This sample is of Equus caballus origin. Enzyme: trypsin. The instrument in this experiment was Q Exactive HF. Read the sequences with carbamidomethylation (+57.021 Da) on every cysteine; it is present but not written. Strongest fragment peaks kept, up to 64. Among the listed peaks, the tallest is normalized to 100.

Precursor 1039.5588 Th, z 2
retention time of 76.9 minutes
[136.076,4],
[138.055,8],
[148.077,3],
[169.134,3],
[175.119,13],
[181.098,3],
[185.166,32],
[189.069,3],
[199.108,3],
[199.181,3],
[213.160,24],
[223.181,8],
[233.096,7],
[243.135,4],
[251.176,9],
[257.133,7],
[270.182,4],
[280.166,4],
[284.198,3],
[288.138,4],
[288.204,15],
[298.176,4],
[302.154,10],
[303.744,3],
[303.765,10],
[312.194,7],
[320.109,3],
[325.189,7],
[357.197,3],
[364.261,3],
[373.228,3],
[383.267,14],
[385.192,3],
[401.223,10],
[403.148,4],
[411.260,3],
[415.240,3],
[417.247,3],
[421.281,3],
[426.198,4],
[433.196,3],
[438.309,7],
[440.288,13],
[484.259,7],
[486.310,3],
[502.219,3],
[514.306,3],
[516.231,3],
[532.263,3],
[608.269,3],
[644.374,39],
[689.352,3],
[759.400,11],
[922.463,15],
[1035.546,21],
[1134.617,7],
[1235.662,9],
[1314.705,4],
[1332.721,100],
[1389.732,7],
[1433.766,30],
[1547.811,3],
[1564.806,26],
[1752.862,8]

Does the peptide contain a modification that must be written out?
No reportable modification.

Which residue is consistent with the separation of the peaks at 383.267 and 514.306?
The gap amounts to 131.039; the matching residue is methionine (M) at residue mass 131.040.

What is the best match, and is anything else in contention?
VILGMMTPTVLYDVQELR - firm, 99%

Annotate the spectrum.
136.076 imm Y, 175.119 y1, 181.098 internal TP-18, 185.166 a2, 189.069 internal GM, 199.108 internal TP, 213.160 b2, 233.096 internal MT, 243.135 internal EL, 280.166 internal PTV-18, 284.198 internal ILG, 288.204 y2, 298.176 internal PTV, 302.154 internal LGM, 320.109 internal GMM, 383.267 b4, 411.260 internal PTVL, 415.240 internal ILGM, 417.247 y3, 433.196 internal LGMM, 486.310 a5, 514.306 b5, 644.374 y5, 689.352 internal PTVLYD, 759.400 y6, 922.463 y7, 1035.546 y8, 1134.617 y9, 1235.662 y10, 1314.705 y11-18, 1332.721 y11, 1433.766 y12, 1564.806 y13, 1752.862 y15

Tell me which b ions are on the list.
b2, b4 and b5.

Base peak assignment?
m/z 1332.721: y11, the last 11 residues (PTVLYDVQELR), charge 1+.